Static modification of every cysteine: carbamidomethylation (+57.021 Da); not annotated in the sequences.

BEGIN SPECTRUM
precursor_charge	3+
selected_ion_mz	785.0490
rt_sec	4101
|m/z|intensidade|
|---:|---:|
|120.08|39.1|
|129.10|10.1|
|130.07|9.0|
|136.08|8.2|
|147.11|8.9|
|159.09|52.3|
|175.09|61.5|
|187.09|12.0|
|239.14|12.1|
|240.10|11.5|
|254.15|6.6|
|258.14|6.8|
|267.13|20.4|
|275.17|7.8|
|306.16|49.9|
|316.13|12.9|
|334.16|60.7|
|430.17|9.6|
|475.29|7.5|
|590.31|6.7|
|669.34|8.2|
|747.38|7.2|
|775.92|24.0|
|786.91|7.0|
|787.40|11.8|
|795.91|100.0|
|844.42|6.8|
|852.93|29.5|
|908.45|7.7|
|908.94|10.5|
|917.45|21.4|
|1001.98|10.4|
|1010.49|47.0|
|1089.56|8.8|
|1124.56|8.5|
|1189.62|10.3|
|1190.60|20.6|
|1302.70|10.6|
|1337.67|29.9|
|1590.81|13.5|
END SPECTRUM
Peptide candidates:
- FWWENPGVFTNEQKDSLQK [secure, 99%]
Mods: none; Chemical formula: C109H153N27O32; Precursor mass error: +3.3 ppm; Share of listed intensity explained: 76%; Bonds covered: 12 of 18; Protein: Lactoperoxidase (LPO, P22079); Residues: 645-663; Measured neutral mass: 2352.125 Da; Order not fixed by the main ion series: F1-W2, G7-V8, N11-K14, S16-L17
Explained peaks:
120.08 Imm-F
129.10 y1-H2O
147.11 y1
159.09 Imm-W
254.15 int. PGV
258.14 y2-NH3
275.17 y2
306.16 a2
316.13 int. WE
334.16 b2
430.17 int. WEN
475.29 y4
590.31 y5
669.34 y11++
747.38 y13++
787.40 y14-NH3++
795.91 y14++
844.42 y15-NH3++
852.93 y15++
908.45 y16-H2O++
908.94 y16-NH3++
917.45 y16++
1001.98 y17-NH3++
1010.49 y17++
1089.56 y9
1190.60 y10
1337.67 y11
1590.81 y14

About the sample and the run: Material from Homo sapiens was analysed. Peptides were produced with trypsin as the protease. Peptide fragmentation: HCD.